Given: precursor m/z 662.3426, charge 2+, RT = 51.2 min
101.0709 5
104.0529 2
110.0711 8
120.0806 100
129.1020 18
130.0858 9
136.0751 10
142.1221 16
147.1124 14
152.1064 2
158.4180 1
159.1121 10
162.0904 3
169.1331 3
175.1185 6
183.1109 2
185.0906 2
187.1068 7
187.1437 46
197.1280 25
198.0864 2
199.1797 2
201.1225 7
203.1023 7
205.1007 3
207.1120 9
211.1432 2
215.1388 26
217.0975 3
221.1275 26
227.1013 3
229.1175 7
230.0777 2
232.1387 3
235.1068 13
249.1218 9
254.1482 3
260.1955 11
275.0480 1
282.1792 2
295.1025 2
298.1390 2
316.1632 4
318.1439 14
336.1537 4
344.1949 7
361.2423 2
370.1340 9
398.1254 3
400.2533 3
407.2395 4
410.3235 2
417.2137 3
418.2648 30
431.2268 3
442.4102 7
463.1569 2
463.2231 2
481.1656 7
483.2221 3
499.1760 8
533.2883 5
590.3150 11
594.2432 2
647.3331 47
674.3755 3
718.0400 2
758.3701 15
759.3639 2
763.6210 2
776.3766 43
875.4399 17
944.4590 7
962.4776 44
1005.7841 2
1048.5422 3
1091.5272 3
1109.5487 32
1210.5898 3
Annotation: 120.0806 [immonium F], 129.1020 [y1-18], 130.0858 [y1-17], 147.1124 [y1], 159.1121 [internal-SV-28], 187.1068 [internal-SV], 187.1437 [a2], 197.1280 [b2-18], 201.1225 [internal-VE-28], 207.1120 [internal-FS-28], 215.1388 [b2], 217.0975 [internal-FS-18], 221.1275 [internal-TF-28], 229.1175 [internal-VE], 230.0777 [internal-GGN[+0.9840]], 235.1068 [internal-FS], 249.1218 [internal-TF], 260.1955 [y2], 318.1439 [internal-TFS-18], 336.1537 [internal-TFS], 344.1949 [b3-18], 361.2423 [y3], 400.2533 [y4-18], 418.2648 [y4], 431.2268 [b4-18], 533.2883 [y5], 590.3150 [y6], 647.3331 [y7], 758.3701 [y8-18], 776.3766 [y8], 875.4399 [y9], 944.4590 [y10-18], 962.4776 [y10], 1091.5272 [y11-18], 1109.5487 [y11], 1210.5898 [y12]
Ranking:
#1 ITFSVEGGN[+0.9840]GTLK	99%
Calculated monoisotopic mass: 1322.6718 Da
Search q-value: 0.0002

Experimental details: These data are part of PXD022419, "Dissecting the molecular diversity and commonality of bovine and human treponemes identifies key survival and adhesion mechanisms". Sample conditions: material: cell pellet. Proteins were digested with trypsin. Spectrometer: Q Exactive.